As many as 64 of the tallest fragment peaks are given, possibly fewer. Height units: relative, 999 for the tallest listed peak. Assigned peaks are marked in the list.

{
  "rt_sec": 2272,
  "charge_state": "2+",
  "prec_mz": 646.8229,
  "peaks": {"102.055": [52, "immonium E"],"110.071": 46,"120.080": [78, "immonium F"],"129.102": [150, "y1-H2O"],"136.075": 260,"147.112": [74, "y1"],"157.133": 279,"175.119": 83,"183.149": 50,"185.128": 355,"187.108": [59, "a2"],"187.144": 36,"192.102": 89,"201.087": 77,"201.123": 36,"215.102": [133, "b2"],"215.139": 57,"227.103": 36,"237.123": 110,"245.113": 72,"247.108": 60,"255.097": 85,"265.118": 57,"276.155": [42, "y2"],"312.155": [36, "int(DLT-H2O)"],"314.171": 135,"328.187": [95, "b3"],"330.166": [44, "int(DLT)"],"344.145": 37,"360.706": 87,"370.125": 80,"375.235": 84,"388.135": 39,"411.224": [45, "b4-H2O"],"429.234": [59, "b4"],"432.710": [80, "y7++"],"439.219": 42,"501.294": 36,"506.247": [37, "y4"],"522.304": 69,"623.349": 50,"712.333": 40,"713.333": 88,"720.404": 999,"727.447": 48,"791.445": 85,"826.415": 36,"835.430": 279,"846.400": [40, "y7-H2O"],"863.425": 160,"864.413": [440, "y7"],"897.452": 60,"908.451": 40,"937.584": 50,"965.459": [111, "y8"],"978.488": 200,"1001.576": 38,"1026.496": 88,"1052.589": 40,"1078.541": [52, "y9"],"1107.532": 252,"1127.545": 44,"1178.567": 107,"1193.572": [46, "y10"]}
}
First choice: VDLTPNFTQ(deam)EK
Match confidence: 75%
Not ruled out: VDLTPN(deam)FTQEK (20%)
The doubt is over which residue is modified.
Precursor neutral mass: 1291.631 Da

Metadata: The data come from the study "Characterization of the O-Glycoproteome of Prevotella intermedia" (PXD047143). Sample origin: Prevotella intermedia ATCC 25611 = DSM 20706. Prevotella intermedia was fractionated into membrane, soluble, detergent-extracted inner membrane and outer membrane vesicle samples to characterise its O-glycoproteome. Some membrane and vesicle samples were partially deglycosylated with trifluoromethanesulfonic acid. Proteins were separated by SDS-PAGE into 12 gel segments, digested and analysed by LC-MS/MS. Conditions of this sample: strain: ATCC 25611. Digestion of the proteins employed trypsin. The peptides were measured on Orbitrap Fusion Lumos.